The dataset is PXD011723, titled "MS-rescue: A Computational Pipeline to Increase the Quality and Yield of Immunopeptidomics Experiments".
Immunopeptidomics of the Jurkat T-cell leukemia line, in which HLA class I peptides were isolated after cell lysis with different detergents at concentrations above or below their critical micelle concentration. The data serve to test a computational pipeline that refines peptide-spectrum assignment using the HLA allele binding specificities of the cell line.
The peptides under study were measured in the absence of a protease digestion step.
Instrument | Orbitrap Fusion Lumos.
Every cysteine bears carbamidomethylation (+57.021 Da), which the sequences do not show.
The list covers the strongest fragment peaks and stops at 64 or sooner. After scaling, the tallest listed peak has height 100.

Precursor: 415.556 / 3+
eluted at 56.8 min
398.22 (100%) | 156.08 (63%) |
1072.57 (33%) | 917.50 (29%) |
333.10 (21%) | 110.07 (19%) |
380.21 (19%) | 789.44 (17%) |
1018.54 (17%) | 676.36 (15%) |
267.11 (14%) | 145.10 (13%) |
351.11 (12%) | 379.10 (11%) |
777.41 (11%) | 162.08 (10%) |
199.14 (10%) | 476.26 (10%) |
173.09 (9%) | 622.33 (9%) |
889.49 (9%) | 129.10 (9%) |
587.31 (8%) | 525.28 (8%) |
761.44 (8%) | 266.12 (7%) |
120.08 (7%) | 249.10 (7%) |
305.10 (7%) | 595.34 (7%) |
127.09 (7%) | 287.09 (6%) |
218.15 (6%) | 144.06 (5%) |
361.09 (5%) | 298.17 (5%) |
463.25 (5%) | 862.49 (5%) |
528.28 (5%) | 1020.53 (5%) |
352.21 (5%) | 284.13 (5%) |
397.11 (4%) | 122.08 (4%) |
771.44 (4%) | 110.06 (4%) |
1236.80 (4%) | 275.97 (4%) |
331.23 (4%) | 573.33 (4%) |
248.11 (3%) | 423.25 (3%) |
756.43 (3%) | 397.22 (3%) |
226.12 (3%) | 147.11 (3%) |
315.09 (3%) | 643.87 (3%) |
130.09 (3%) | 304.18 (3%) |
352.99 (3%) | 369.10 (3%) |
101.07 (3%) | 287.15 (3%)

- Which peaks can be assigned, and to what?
  y1 +H at 156.08, y2 +Q at 284.13, y3 +L at 397.22, y5 +GA at 525.28, y6 +P at 622.33, y8^2+ +RF at 463.25, y9 +F at 1072.57, y10^2+ +T at 587.31, b2 +AT at 173.09, b4 +FR at 476.26, b7 +FPG at 777.41, y2-18 at 266.12, y2-17 at 267.11, y4-17^2+ at 226.12, y9-17^2+ at 528.28, a2 at 145.10, imm(Q) at 101.07, imm(H) at 110.07, imm(F) at 120.08

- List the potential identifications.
  ATFRFPGALQH, high

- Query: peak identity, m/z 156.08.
  It is y1 at m/z 156.08: the last residue (H), charge 1+.

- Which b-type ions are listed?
  b2, b4 and b7.

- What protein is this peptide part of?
  Zinc finger and BTB domain-containing protein 40 (ZBTB40, Q9NUA8), residues 1111 to 1121.

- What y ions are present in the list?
  y1, y2, y3, y5, y6, y8, y9 and y10.